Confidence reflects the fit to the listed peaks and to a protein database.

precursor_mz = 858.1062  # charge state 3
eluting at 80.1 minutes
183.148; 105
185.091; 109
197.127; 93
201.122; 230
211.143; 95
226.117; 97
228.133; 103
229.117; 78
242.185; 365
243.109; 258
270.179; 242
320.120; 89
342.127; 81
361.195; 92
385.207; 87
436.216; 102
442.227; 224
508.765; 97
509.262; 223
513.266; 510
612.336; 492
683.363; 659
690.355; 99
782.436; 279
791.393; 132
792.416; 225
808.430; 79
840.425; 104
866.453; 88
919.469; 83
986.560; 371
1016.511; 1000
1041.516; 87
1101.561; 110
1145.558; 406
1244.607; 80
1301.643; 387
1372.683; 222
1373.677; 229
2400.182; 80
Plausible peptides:
#1 (+57.02)-VLDGAVAVFDGVAGVEPQTETVWR - 0.75
Peak labels:
m/z 1016.51: y8
m/z 683.36: b7
m/z 513.27: b5
m/z 612.34: b6
m/z 1145.56: y9
m/z 1301.64: y11
m/z 242.19: a2
m/z 782.44: b8
m/z 270.18: b2
m/z 201.12: int. TV
m/z 1373.68: y12+i
m/z 442.23: b4
m/z 1372.68: y12
m/z 791.39: y6
m/z 1101.56: b11
m/z 228.13: int. GAV
m/z 690.36: y5
m/z 508.77: y8^2
m/z 226.12: int. PQ
m/z 361.20: y2
m/z 320.12: int. FDG
m/z 385.21: b3
m/z 919.47: y7
m/z 1244.61: y10
m/z 229.12: int. LD

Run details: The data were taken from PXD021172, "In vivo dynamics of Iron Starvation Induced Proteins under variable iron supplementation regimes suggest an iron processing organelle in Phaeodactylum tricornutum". In terms of species, the sample is from Phaeodactylum tricornutum. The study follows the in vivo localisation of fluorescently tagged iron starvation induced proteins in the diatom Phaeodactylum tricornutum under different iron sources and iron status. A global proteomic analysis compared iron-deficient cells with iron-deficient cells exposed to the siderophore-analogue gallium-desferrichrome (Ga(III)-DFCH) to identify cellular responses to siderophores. Experimental condition: material: cells. The enzyme used for digestion was trypsin. The mass spectrometer was Q Exactive Plus.